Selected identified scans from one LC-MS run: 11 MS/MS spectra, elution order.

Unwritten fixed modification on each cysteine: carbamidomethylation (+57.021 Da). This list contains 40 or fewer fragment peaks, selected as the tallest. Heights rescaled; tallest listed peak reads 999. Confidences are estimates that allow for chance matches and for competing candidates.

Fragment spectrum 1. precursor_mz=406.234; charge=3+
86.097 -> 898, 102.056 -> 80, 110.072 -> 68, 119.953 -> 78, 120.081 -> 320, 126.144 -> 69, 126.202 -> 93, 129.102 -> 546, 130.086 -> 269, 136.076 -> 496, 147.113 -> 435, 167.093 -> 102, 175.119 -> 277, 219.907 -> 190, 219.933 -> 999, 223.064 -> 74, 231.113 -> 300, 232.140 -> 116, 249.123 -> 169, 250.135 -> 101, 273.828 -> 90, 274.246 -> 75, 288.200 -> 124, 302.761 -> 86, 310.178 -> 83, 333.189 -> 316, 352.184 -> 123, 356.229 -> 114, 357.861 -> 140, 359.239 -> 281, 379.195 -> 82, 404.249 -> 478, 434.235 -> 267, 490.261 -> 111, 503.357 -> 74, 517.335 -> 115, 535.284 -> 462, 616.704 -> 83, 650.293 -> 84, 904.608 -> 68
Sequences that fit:
#1 KKADQEISGLK (confidence 0.90)
Share of listed intensity explained: 32%
Interpreted peaks: 86.097 is immonium L/I; 102.056 is immonium E; 129.102 is b2²⁺; 130.086 is y1-NH3; 147.113 is y1; 404.249 is y4; 517.335 is y5

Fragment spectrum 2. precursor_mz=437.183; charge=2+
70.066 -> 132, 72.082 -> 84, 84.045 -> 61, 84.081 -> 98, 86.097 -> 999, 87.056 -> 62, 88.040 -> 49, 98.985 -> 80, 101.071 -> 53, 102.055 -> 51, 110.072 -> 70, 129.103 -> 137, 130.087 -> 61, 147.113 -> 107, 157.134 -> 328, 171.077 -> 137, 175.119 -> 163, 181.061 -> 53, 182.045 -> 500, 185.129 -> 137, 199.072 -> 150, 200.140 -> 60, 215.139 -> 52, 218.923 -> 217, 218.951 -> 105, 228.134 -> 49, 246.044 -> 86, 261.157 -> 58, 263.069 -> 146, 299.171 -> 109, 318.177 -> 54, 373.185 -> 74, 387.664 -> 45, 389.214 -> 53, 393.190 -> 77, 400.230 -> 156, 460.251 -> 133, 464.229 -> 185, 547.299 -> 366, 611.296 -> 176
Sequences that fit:
#1 DM(+15.99)FAM(+15.99)AR (confidence 0.90)
Share of listed intensity explained: 26%
From protein: AFG3 like matrix AAA peptidase subunit 2, isoform A (Afg3l2, Q8T4G5)
Protein's organism: Drosophila melanogaster
Interpreted peaks: 88.040 is a1; 175.119 is y1; 199.072 is b2-CH4SO; 263.069 is b2; 393.190 is y3; 400.230 is y4-CH4SO; 464.229 is y4; 547.299 is y5-CH4SO; 611.296 is y5

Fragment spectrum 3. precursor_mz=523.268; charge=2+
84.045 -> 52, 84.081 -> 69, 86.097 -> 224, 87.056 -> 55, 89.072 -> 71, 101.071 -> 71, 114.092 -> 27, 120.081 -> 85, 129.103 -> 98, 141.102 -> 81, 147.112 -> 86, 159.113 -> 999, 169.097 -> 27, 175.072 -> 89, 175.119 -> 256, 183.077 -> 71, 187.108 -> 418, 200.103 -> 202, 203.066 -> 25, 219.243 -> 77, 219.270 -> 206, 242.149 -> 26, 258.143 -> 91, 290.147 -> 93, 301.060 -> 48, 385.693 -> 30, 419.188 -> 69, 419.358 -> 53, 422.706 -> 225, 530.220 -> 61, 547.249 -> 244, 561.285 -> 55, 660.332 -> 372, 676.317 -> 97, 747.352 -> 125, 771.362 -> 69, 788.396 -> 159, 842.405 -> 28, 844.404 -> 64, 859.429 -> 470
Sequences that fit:
#1 SVAQLQEDR (confidence 0.99)
Share of listed intensity explained: 70%
From protein: Proteasome subunit alpha type-7-1 (Prosalpha4, P22769)
Protein's organism: Drosophila melanogaster
Interpreted peaks: 84.045 is immonium E-H2O; 86.097 is immonium L/I; 101.071 is immonium Q; 159.113 is a2; 169.097 is b2-H2O; 175.119 is y1; 187.108 is b2; 200.103 is internal AQ; 242.149 is internal QL; 258.143 is b3; 290.147 is y2; 385.693 is y6-H2O²⁺; 419.188 is y3; 530.220 is y4-NH3; 547.249 is y4; 660.332 is y5; 771.362 is y6-NH3; 788.396 is y6; 842.405 is y7-NH3; 859.429 is y7

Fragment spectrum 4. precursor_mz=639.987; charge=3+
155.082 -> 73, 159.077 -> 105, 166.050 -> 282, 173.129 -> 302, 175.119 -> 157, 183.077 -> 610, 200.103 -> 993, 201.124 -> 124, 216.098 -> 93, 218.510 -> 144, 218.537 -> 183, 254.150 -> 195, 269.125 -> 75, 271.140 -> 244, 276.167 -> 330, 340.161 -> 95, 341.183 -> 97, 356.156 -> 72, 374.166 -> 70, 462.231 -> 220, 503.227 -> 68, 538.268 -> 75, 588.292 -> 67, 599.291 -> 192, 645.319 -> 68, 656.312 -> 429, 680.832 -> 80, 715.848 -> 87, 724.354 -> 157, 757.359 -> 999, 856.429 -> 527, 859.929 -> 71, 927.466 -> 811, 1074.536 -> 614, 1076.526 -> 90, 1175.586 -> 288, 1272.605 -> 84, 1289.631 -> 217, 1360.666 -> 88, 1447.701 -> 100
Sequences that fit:
#1 AQASLSANTFAVTGHGETR (confidence 0.99)
Share of listed intensity explained: 85%
From protein: Transcription factor BTF3 (uncNacbeta, Q9VPR2)
Protein's organism: Drosophila melanogaster
Interpreted peaks: 159.077 is internal AS; 173.129 is internal SL-CO; 175.119 is y1; 183.077 is b2-NH3; 200.103 is b2; 201.124 is internal SL; 216.098 is internal NT; 271.140 is b3; 276.167 is y2; 340.161 is b4-H2O; 374.166 is internal SANT; 462.231 is y4; 588.292 is y11²⁺; 599.291 is y5; 645.319 is y12²⁺; 656.312 is y6; 680.832 is y13²⁺; 724.354 is y14²⁺; 757.359 is y7; 856.429 is y8; 859.929 is y17²⁺; 927.466 is y9; 1074.536 is y10; 1175.586 is y11; 1272.605 is y12-NH3; 1289.631 is y12; 1360.666 is y13; 1447.701 is y14

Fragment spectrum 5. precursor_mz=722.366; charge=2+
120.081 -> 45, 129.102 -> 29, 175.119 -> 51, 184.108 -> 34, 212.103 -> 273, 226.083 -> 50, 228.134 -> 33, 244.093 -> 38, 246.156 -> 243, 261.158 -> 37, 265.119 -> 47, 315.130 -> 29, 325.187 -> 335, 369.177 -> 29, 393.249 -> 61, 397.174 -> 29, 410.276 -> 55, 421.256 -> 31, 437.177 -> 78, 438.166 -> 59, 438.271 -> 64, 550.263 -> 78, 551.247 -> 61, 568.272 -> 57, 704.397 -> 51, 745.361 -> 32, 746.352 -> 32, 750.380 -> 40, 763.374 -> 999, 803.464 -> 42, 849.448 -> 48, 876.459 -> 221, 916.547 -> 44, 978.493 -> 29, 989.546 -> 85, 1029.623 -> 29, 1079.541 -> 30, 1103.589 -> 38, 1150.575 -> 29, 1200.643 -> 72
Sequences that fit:
#1 ENPNLIPSAFDAR (confidence 0.99)
Share of listed intensity explained: 81%
From protein: RH49324p (COX5B, Q86NN8)
Protein's organism: Drosophila melanogaster
Interpreted peaks: 120.081 is immonium F; 175.119 is y1; 184.108 is internal NP-CO; 212.103 is internal NP; 226.083 is b2-H2O; 228.134 is internal NL; 244.093 is b2; 246.156 is y2; 325.187 is internal PNL; 437.177 is b4-H2O; 438.166 is b4-NH3; 438.271 is internal PNLI; 550.263 is b5-H2O; 551.247 is b5-NH3; 568.272 is b5; 745.361 is y7-H2O; 746.352 is y7-NH3; 763.374 is y7; 876.459 is y8; 989.546 is y9; 1103.589 is y10; 1200.643 is y11
Probable co-eluting peptide: QADVIIVAGTLTNK, charge 2, m/z 721.91; its peaks: 261.158 is y2; 315.130 is b3; 704.397 is y7; 803.464 is y8; 916.547 is y9

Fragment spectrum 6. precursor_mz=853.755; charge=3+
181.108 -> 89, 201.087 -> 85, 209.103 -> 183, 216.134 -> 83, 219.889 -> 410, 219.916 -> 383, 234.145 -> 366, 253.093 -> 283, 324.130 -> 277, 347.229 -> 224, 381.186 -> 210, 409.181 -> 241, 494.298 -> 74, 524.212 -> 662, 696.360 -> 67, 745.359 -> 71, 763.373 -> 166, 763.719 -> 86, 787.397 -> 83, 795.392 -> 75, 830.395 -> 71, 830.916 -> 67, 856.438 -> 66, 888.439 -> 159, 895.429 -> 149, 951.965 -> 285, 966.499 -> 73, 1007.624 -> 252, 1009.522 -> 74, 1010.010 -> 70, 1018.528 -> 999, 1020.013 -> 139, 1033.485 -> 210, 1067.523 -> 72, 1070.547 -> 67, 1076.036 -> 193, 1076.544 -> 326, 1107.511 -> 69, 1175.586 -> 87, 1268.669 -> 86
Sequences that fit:
#1 AEAHDPNLSVRPSDVAENYFLSK (confidence 0.99)
Share of listed intensity explained: 71%
From protein: Protein Obscurin (Obsc, A8DYP0)
Protein's organism: Drosophila melanogaster
Interpreted peaks: 181.108 is internal AH-CO; 201.087 is b2; 209.103 is internal AH; 216.134 is y2-H2O; 234.145 is y2; 253.093 is internal HD; 324.130 is internal AHD; 347.229 is y3; 381.186 is a4; 409.181 is b4; 494.298 is y4; 524.212 is b5; 745.359 is b14²⁺; 763.373 is y13²⁺; 830.395 is b16²⁺; 856.438 is y15²⁺; 951.965 is b18²⁺; 1009.522 is y18-H2O²⁺; 1010.010 is y18-NH3²⁺; 1018.528 is y18²⁺; 1033.485 is b19²⁺; 1067.523 is y19-NH3²⁺; 1070.547 is y9; 1076.036 is y19²⁺; 1076.544 is y19²⁺ M+1

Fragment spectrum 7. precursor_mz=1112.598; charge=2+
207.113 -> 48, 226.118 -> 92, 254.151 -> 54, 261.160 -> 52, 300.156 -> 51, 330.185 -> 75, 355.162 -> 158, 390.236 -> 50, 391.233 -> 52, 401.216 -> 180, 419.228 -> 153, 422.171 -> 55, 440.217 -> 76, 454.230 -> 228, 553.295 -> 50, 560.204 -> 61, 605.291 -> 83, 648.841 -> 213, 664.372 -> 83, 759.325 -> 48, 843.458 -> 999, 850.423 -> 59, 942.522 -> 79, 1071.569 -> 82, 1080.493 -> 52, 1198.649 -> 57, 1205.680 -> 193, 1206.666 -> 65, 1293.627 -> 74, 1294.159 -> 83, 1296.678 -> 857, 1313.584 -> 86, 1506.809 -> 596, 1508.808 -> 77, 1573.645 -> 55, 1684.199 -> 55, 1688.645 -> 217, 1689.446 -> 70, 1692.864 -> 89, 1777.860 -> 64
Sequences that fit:
#1 LFSAIGEPIPQEVPQEVTAAK (confidence 0.90)
Share of listed intensity explained: 69%
From protein: Muscle-specific protein 300 kDa (Msp300, M9MRD1)
Protein's organism: Drosophila melanogaster
Interpreted peaks: 226.118 is internal PQ; 261.160 is b2; 300.156 is internal IGE; 330.185 is b3-H2O; 355.162 is internal PQE; 390.236 is y4; 391.233 is a4; 401.216 is b4-H2O; 419.228 is b4; 454.230 is internal PQEV; 648.841 is y12²⁺; 843.458 is y8; 942.522 is y9; 1071.569 is y10; 1296.678 is y12; 1506.809 is y14; 1692.864 is y16

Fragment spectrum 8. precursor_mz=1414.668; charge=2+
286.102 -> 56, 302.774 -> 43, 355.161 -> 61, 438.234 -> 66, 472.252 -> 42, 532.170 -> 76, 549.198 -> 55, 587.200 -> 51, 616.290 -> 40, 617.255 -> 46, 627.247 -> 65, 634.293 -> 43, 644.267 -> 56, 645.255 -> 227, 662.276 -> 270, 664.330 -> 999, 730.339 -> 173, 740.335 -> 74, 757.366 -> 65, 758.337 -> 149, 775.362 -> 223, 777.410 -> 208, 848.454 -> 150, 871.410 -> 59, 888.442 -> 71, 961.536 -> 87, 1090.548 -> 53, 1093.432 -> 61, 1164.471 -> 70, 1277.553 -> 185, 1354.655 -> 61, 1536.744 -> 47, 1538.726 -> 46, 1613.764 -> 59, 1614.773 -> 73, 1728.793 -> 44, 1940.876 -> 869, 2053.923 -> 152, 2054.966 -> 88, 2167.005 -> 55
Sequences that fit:
#1 SSEMNILLPDDSGDYTELALPEQYK (confidence 0.90)
Share of listed intensity explained: 78%
From protein: Adenylyl cyclase-associated protein (capt, Q9VPX6)
Protein's organism: Drosophila melanogaster
Interpreted peaks: 286.102 is b3-H2O; 355.161 is internal PEQ; 438.234 is y3; 532.170 is b5-NH3; 549.198 is b5; 644.267 is b6-H2O; 645.255 is b6-NH3; 662.276 is b6; 664.330 is y5; 757.366 is b7-H2O; 758.337 is b7-NH3; 775.362 is b7; 777.410 is y6; 848.454 is y7; 871.410 is b8-NH3; 888.442 is b8; 961.536 is y8; 1613.764 is y14; 1614.773 is y14 M+1; 1728.793 is y15; 1940.876 is y17; 2053.923 is y18; 2167.005 is y19

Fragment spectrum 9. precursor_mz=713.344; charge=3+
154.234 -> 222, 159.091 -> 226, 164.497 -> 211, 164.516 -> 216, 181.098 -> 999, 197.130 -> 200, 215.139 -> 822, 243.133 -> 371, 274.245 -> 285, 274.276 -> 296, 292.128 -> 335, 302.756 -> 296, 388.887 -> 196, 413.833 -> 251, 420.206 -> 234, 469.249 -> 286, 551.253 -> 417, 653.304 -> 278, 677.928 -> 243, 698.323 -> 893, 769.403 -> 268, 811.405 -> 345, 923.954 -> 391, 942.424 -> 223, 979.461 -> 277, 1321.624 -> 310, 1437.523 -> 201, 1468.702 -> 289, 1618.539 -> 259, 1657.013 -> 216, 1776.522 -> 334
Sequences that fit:
#1 YQGLAHFLEHMIFMGSEK (confidence 0.90)
Share of listed intensity explained: 38%
From protein: RE02581p (Nrd1, Q5U158)
Protein's organism: Drosophila melanogaster
Interpreted peaks: 292.128 is b2; 420.206 is y4; 551.253 is y5; 653.304 is b6-NH3; 698.323 is y6; 811.405 is y7; 923.954 is y16²⁺; 942.424 is y8; 979.461 is y17-NH3²⁺; 1321.624 is y11; 1468.702 is y12

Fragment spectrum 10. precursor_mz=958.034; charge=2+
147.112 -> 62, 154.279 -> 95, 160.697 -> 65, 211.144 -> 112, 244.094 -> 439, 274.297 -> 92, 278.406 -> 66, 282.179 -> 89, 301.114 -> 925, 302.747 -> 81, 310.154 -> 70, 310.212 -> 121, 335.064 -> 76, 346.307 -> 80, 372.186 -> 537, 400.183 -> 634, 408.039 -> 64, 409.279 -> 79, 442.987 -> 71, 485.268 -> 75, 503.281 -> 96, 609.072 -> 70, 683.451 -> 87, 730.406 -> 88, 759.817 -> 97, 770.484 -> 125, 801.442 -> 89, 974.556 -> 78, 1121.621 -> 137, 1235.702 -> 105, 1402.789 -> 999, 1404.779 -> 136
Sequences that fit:
#1 DQGVIPALFSTLAVQLDK (confidence 0.90)
Share of listed intensity explained: 72%
From protein: LD27406p (Dmel\CG8531, Q7K0W1)
Protein's organism: Drosophila melanogaster
Interpreted peaks: 147.112 is y1; 211.144 is internal IP; 244.094 is b2; 282.179 is internal IPA; 301.114 is b3; 310.212 is internal VIP; 372.186 is a4; 400.183 is b4; 485.268 is y4-H2O; 503.281 is y4; 974.556 is y9; 1121.621 is y10; 1402.789 is y13

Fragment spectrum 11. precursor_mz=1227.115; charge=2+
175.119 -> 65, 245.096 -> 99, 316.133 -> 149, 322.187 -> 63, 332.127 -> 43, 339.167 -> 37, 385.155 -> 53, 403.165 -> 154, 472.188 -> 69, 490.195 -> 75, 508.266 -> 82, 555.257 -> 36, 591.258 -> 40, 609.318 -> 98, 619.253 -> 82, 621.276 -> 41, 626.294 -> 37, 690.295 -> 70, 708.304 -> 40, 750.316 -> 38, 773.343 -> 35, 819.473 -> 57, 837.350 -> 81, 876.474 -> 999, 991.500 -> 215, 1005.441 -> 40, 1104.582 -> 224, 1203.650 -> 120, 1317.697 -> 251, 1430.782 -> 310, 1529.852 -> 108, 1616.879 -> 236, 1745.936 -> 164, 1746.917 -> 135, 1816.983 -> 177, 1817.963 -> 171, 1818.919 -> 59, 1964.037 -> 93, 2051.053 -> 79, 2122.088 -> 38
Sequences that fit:
#1 SPM(+15.99)ASFAESVLNVIDGPITWFR (confidence 0.99)
Share of listed intensity explained: 88%
Interpreted peaks: 175.119 is y1; 245.096 is internal PM(+15.99); 316.133 is internal PM(+15.99)A; 322.187 is y2; 332.127 is b3; 339.167 is b4-CH4SO; 385.155 is b4-H2O; 403.165 is b4; 472.188 is b5-H2O; 490.195 is b5; 508.266 is y3; 609.318 is y4; 619.253 is b6-H2O; 690.295 is b7-H2O; 708.304 is b7; 773.343 is b8-CH4SO; 837.350 is b8; 876.474 is y7; 991.500 is y8; 1005.441 is b10-H2O; 1104.582 is y9; 1203.650 is y10; 1317.697 is y11; 1430.782 is y12; 1529.852 is y13; 1616.879 is y14; 1745.936 is y15; 1816.983 is y16; 1964.037 is y17; 2051.053 is y18; 2122.088 is y19

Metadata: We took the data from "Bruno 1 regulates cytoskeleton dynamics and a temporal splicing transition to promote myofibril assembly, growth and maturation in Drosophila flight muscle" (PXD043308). Organism: Drosophila melanogaster. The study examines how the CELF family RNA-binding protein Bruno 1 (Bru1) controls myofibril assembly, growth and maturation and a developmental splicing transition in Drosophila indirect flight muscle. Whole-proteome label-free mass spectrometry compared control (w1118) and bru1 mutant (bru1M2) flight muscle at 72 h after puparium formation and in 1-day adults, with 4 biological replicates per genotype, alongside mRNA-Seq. Proteins were subjected to digestion with trypsin. Fragmentation was carried out by HCD, with Q Exactive HF as the instrument.